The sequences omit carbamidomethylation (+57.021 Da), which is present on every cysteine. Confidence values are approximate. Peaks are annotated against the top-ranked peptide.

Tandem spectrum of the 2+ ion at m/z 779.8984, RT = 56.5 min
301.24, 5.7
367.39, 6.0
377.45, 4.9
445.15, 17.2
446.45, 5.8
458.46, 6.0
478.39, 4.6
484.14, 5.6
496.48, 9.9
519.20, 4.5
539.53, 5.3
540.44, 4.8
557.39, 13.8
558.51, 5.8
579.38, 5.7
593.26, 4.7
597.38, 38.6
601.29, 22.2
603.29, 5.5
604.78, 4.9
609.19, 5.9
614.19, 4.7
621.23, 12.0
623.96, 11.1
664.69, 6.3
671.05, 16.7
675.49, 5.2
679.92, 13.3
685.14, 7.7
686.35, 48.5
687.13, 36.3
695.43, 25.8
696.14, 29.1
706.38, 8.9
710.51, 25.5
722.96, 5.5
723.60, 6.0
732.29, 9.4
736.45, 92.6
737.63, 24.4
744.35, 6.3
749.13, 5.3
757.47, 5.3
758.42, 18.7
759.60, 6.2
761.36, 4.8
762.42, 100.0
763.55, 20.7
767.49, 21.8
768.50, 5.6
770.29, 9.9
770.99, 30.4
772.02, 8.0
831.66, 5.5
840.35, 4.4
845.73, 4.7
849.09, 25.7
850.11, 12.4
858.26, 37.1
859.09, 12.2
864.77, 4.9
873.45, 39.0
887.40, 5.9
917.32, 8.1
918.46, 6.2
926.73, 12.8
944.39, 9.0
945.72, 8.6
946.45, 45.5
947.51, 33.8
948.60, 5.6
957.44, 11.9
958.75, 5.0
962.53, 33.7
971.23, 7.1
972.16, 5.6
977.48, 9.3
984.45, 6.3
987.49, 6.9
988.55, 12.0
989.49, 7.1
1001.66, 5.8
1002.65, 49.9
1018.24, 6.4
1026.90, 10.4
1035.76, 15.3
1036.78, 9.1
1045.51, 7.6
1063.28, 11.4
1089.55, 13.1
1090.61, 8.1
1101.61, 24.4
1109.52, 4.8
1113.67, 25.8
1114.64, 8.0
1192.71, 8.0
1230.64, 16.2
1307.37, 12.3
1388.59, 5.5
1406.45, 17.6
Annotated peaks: 367.39 is y3 +DVK(+6) | 597.38 is y5 +TE | 710.51 is y6 +L | 873.45 is y7 +Y | 1002.65 is y8 +E | 1101.61 is y9 +V | 1230.64 is y10 +E | 679.92 is y11++ +Q | 557.39 is b5 | 686.35 is b6 +E | 962.53 is b8 +YL | 1192.71 is b10 +TE | 478.39 is y4-H2O | 579.38 is y5-H2O | 984.45 is y8-H2O | 671.05 is y11-H2O++ | 1045.51 is b9-H2O | 1388.59 is b12-H2O | 301.24 is a3 | 770.99 is precursor-H2O++ | 558.51 is b5 isotope
Rank 1: LSQEVEYLTEDVK(+6)
Assignment confidence: firm, 99%
Also possible: -
PTMs: a heavy SILAC label on K13
Formula: C62[13C]6H109N15O26
Share of listed intensity explained: 28%
Cleavages seen: 8 of 12
Protein's organism: Mus musculus
Order not fixed by the main ion series: L1-S2, T9-E10, D11-K13

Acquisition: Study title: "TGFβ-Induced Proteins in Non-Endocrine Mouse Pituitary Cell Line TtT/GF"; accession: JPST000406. The analysed material came from Mus musculus. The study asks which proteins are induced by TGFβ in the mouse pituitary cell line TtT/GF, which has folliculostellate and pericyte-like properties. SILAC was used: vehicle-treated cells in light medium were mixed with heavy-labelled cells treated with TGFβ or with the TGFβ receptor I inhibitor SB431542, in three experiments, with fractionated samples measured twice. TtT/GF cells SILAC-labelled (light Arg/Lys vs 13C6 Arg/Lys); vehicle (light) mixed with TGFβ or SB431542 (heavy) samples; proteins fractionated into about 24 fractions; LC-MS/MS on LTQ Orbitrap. Sample conditions: strain: TtT/GF; material: cultured cells; silac mix: vehicle (light) and TGFβ (heavy); fraction: fraction 2. Digestion enzyme: trypsin. What were the spectra measured on? LTQ Orbitrap. Expect fragment mass errors of up to 0.5 m/z.